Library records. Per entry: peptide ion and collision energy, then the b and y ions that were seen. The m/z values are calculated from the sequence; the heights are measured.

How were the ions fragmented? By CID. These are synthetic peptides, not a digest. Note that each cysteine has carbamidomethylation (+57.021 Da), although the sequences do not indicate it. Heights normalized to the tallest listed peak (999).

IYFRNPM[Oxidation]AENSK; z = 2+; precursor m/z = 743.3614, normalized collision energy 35
234.145 85 y2
277.155 81 b2
348.155 349 y6(2+)
348.188 349 y3
396.681 57 y7(2+)
424.223 67 b3
453.703 9 y8(2+)
469.731 24 b7(2+)
477.230 205 y4
505.250 43 b8(2+)
531.753 105 y9(2+)
548.267 294 y5
569.771 77 b9(2+)
580.324 473 b4
605.288 390 y10(2+)
626.793 66 b10(2+)
670.309 273 b11(2+)
686.819 330 y11(2+)
694.367 999 b5
695.303 401 y6
791.420 81 b6
792.356 386 y7
906.399 191 y8
938.455 317 b7
1009.492 299 b8
1062.500 61 y9
1138.535 593 b9
1209.568 142 y10
1252.578 274 b10
1339.610 246 b11
1372.631 4 y11

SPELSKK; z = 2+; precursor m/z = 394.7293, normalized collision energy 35
147.113 119 y1
185.092 214 b2
238.166 3 y4(2+)
275.208 28 y2
302.687 43 y5(2+)
314.135 157 b3
321.676 11 b6(2+)
351.213 999 y6(2+)
362.240 203 y3
427.219 87 b4
475.324 283 y4
514.251 76 b5
604.366 421 y5
642.346 136 b6
701.419 37 y6

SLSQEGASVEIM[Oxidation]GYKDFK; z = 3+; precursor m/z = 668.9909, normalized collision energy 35
201.123 24 b2
269.155 1 y4(2+)
288.155 14 b3
294.181 40 y2
379.198 3 y6(2+)
409.208 5 y3
416.214 10 b4
452.715 2 y7(2+)
509.257 13 y8(2+)
537.303 2 y4
545.257 31 b5
573.779 15 y9(2+)
602.278 224 b6
623.313 12 y10(2+)
666.829 1 y11(2+)
700.366 3 y5
702.347 20 y12(2+)
730.858 182 y13(2+)
757.388 7 y6
760.347 3 b8
795.379 186 y14(2+)
856.396 50 b16(2+)
859.409 114 y15(2+)
859.416 114 b9
902.925 999 y16(2+)
929.930 6 b17(2+)
959.467 3 y17(2+)
988.458 3 b10
1017.507 3 y8
1101.542 2 b11
1146.550 2 y9
1245.618 1 y10
1248.578 1 b12
1332.650 1 y11

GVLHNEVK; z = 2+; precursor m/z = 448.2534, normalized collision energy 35
147.113 72 y1
157.097 51 b2
245.137 1 y4(2+)
246.181 509 y2
270.181 37 b3
313.666 169 y5(2+)
325.666 2 b6(2+)
370.208 999 y6(2+)
375.201 21 b7(2+)
375.224 21 y3
407.240 100 b4
419.743 42 y7(2+)
489.267 246 y4
521.283 20 b5
626.326 481 y5
650.326 809 b6
739.410 337 y6
749.394 288 b7